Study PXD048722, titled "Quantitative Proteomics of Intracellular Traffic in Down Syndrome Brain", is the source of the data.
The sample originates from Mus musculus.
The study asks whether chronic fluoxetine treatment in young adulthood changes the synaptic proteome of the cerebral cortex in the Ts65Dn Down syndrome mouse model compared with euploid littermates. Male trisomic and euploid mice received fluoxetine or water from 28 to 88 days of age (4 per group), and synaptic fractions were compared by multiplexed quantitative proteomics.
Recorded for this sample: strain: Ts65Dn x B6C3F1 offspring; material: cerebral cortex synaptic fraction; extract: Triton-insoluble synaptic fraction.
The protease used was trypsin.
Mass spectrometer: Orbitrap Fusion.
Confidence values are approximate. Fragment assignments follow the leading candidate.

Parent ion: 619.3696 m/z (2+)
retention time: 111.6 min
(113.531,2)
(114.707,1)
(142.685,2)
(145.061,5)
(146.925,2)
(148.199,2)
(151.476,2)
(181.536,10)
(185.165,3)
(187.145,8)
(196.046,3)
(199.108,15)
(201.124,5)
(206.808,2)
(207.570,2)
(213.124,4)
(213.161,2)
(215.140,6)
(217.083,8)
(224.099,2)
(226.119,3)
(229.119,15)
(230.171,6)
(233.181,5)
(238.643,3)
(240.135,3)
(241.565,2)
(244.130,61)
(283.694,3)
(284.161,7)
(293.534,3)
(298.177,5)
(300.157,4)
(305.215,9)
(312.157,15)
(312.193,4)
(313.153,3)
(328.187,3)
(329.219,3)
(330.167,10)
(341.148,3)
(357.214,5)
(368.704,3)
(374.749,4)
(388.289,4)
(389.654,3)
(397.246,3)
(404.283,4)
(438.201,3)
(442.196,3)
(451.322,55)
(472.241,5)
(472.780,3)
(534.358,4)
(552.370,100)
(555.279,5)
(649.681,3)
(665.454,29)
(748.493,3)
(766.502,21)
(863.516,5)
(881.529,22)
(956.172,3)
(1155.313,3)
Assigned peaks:
- 451.322: y1
- 552.370: y2
- 665.454: y3
- 766.502: y4
- 881.529: y5
- 145.061: b2
- 244.130: b3
- 357.214: b4
- 472.241: b5
- 534.358: y2-H2O
- 748.493: y4-H2O
- 374.749: y4-H2O(2+)
- 863.516: y5-H2O
- 226.119: b3-H2O
- 555.279: b6-H2O
- 329.219: a4
- 185.165: internal VL-CO
- 187.145: internal TL-CO
- 201.124: internal LD-CO
- 213.161: internal VL
- 215.140: internal TL
- 217.083: internal DT
- 229.119: internal LD
- 312.157: internal LDT-H2O
- 328.187: internal VLD
- 330.167: internal LDT
- 305.215: cleaved tag
Best candidate: SGVLDTLTK[TMTpro]
Est. probability: 99%
Mods: a TMTpro tag on K9
Formula: C48[13C]7H97N11[15N]2O18
Matched intensity: 76%
Bond coverage: 7 of 8
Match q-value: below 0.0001
From protein: c-Myc-binding protein (Mycbp, Q9EQS3)
Organism: Mus musculus
Observed mass: 1236.725 Da
Order not shown by the fragments: S1-G2